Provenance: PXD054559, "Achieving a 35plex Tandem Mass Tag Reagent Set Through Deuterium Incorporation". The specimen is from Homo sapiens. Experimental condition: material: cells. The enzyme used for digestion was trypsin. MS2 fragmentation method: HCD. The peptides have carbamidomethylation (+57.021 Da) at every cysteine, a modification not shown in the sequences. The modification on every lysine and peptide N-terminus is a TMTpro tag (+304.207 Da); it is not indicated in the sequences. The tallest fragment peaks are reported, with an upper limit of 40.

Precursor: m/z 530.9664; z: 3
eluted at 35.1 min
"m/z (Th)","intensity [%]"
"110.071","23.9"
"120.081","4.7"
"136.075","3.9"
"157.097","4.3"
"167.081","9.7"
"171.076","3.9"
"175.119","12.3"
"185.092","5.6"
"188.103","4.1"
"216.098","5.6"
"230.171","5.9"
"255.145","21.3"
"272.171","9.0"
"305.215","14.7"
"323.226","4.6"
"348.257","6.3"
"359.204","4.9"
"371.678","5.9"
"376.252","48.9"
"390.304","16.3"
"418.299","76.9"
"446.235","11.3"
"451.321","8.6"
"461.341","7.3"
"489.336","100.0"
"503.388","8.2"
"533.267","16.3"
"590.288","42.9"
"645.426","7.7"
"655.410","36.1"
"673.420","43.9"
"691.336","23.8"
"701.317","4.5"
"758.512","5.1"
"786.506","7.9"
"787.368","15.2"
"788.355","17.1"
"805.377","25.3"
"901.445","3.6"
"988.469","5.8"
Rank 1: ALPSLNTGSSSPR (very strong)
Modifications: only the fixed ones
Error: +4.8 ppm
Intensity explained: 76%
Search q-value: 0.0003
Taxon: Homo sapiens
Measured neutral mass: 1589.877 Da
Assigned peaks: 157.097 [internal PS-28], 167.081 [internal PS-18], 175.119 [y1], 185.092 [internal PS], 188.103 [internal NT-28], 216.098 [internal NT], 255.145 [y2-17], 272.171 [y2], 305.215 [cleaved tag], 348.257 [a1], 359.204 [y3], 376.252 [b1], 446.235 [y4], 461.341 [a2], 489.336 [b2], 533.267 [y5], 590.288 [y6], 645.426 [a4], 655.410 [b4-18], 673.420 [b4], 691.336 [y7], 758.512 [a5], 786.506 [b5], 787.368 [y8-18], 788.355 [y8-17], 805.377 [y8], 901.445 [y9-17], 988.469 [y10-17]